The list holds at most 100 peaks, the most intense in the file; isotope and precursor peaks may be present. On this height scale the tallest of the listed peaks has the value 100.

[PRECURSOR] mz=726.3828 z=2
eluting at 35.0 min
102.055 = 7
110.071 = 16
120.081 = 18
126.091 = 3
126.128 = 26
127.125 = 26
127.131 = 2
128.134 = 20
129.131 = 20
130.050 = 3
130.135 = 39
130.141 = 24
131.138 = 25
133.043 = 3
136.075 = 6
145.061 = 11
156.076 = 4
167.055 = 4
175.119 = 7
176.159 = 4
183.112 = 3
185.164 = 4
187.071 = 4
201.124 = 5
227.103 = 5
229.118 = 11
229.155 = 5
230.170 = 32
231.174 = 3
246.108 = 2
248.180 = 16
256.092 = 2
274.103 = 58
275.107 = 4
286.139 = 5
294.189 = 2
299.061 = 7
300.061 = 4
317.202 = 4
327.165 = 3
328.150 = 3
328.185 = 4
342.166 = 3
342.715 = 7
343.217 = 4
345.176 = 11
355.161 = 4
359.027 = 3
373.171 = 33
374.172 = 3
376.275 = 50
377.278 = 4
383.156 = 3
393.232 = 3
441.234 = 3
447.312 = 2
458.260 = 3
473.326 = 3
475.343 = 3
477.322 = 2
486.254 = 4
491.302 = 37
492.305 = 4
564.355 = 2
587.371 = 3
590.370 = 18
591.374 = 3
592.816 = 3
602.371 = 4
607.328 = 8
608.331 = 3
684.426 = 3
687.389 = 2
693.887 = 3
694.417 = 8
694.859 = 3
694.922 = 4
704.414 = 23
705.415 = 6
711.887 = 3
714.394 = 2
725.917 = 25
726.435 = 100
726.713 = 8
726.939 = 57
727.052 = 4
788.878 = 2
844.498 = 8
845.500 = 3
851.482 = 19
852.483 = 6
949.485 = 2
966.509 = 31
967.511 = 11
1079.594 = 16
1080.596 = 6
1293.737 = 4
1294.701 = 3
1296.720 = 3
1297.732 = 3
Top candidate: SGEVIDFNVDK[+229.1629], 0.99
Elemental formula: C61[13C]4H103N14[15N]O22; Observed mass: 1450.751 Da
Fragment matches: 274.103 (b3), 376.275 (y1), 130.135 (reporter ion), 491.302 (y2), 373.171 (b4), 230.170 (cleaved tag), 966.509 (y6), 126.128 (reporter ion), 127.125 (reporter ion), 131.138 (reporter ion), 130.141 (reporter ion), 704.414 (y4), 129.131 (reporter ion), 128.134 (reporter ion), 851.482 (y5), 120.081 (immonium F), 590.370 (y3), 1079.594 (y7), 145.061 (b2), 229.118 (internal EV), 967.511 (y6 iso1), 345.176 (a4), 102.055 (immonium E), 705.415 (y4 iso1), 852.483 (y5 iso1), 1080.596 (y7 iso1), 286.139 (internal GEV), 201.124 (internal EV-CO), 275.107 (b3 iso1), 492.305 (y2 iso1), 377.278 (y1 iso1), 486.254 (b5), 355.161 (b4-H2O), 187.071 (internal GE), 328.185 (internal VID), 458.260 (a5), 374.172 (b4 iso1), 591.374 (y3 iso1), 231.174 (cleaved tag iso1), 127.131 (reporter ion), 687.389 (y4-NH3), 256.092 (b3-H2O), 246.108 (a3), 949.485 (y6-NH3)

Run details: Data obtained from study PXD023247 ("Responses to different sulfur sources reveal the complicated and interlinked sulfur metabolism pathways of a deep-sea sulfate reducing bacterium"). The sample derives from Oceanidesulfovibrio marinus. enzyme=trypsin. How were the spectra acquired? On Q Exactive Plus, using HCD.